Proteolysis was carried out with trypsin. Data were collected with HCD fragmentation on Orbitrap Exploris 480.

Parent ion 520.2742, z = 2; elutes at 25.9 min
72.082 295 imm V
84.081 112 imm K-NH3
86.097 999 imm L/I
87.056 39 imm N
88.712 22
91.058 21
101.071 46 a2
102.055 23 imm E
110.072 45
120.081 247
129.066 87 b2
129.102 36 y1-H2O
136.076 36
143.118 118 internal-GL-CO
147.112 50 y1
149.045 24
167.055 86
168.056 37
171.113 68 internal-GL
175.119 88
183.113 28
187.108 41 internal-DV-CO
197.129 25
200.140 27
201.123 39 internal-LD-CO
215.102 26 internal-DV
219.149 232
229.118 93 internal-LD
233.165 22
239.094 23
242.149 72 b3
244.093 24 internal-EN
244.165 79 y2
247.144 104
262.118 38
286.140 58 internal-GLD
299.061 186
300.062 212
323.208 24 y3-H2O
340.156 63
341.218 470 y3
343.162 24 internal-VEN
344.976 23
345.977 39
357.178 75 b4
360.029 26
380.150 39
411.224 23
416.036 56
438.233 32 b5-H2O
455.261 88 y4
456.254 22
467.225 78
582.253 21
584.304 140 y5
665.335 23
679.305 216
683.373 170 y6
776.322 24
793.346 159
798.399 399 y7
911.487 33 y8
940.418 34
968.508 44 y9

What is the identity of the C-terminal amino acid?
The residue is lysine (K).

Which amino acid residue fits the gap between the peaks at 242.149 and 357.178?
Gap 115.029: aspartate (D), residue mass 115.027.

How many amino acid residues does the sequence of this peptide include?
It has 10 residues.

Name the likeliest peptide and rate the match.
AGLDVENPPK
ID confidence: 99%
Likely co-fragmented peptide: VFNPDYER (2+), giving 175.119 [y1]; 247.144 [b2]; 467.225 [y3]; 582.253 [y4]; 679.305 [y5]; 793.346 [y6]; 940.418 [y7]